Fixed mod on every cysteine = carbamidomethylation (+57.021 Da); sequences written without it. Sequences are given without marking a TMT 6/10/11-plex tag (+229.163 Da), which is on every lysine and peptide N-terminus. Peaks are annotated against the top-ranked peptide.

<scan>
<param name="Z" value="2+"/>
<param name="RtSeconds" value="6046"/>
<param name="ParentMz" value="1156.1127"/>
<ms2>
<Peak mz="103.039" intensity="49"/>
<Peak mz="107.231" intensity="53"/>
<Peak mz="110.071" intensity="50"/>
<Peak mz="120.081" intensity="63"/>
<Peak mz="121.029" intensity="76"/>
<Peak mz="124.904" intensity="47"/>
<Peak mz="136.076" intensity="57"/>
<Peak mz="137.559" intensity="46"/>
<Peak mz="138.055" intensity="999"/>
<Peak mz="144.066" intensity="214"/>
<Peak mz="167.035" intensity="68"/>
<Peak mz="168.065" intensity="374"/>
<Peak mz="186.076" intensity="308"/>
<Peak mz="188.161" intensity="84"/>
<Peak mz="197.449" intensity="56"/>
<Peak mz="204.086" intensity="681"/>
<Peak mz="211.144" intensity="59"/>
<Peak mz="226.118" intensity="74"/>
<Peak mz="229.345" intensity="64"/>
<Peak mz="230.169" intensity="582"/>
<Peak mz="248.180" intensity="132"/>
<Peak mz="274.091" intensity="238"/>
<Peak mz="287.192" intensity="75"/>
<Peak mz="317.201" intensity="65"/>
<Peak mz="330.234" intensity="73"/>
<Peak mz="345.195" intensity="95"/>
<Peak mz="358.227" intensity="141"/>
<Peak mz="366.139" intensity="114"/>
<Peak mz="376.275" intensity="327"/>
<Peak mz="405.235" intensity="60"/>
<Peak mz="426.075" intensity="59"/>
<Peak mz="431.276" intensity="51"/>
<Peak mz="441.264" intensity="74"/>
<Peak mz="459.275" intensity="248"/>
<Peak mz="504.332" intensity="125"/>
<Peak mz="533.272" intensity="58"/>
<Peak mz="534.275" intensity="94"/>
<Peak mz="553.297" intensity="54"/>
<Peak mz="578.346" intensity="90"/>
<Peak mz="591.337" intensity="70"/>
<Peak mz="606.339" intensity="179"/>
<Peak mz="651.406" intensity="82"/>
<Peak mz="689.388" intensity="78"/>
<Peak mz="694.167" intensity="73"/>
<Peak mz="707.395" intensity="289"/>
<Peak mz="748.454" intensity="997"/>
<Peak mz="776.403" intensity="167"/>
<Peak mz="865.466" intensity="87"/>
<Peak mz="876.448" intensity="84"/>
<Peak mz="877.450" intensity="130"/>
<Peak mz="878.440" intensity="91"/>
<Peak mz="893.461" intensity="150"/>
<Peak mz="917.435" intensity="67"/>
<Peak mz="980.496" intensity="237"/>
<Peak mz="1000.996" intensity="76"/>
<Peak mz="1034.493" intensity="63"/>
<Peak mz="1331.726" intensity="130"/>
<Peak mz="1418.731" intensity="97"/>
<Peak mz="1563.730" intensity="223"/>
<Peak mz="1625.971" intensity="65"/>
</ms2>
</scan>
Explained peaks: 376.275 y1 | 504.332 y2 | 651.406 y3 | 748.454 y4 | 1331.726 y10 | 1418.731 y11 | 287.192 b1 | 358.227 b2 | 459.275 b3 | 606.339 b4 | 707.395 b5 | 893.461 b6 | 980.496 b7 | 441.264 b3-H2O | 689.388 b5-H2O | 330.234 a2 | 431.276 a3 | 578.346 a4 | 120.081 imm F | 230.169 whole tag
Call: GATFTWSPLSGNDPFQK
Confidence: 99%
Alternative assignments: none found
PTMs: only the fixed ones
Calculated monoisotopic mass: 2310.2050 Da
Precursor error: +2.5 ppm
Intensity explained: 43%
Neutral mass: 2310.211 Da
Order not fixed by the main ion series: P8-D13

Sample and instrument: The sample was obtained from Equus caballus. Saliva collected by Salivette; acetone precipitation, DTT reduction, iodoacetamide alkylation, trypsin digestion, TMT 6-plex labelling with pooled internal standard; nano-LC (UltiMate 3000 RSLCnano) with Q Exactive Plus MS/MS. Sample details: material: saliva; mixed conditions: acute abdominal disease and healthy horses with pooled internal standard. enzyme=trypsin. Acquired on Q Exactive Plus.